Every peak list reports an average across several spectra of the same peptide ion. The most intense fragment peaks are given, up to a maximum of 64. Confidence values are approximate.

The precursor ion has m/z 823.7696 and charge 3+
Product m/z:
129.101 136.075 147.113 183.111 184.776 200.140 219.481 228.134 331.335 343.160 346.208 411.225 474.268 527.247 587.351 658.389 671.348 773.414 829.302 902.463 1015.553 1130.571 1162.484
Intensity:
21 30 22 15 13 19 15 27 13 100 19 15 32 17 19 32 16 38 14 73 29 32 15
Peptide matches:
1. ENALKDAKNKLNDLEDALQQAK, probability 90%
Modified residues: none
Formula: C104H177N31O38
Theoretical neutral mass: 2468.2871 Da
Bond coverage: 9 of 21
From protein: Keratin, type II cytoskeletal 1 (KRT1, P04264)
Position in protein: 434-455
Order not fixed by the main ion series: E1-N12, Q20-A21
Assignments: [(129.101, "y1-H2O"), (147.113, "y1"), (200.140, "y2-H2O"), (228.134, "internal LN"), (343.160, "internal LND"), (346.208, "y3"), (474.268, "y4"), (587.351, "y5"), (658.389, "y6"), (773.414, "y7"), (902.463, "y8"), (1015.553, "y9"), (1130.571, "y10")]

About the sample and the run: Sampled organism(s): Homo sapiens. Peptides were fragmented with HCD.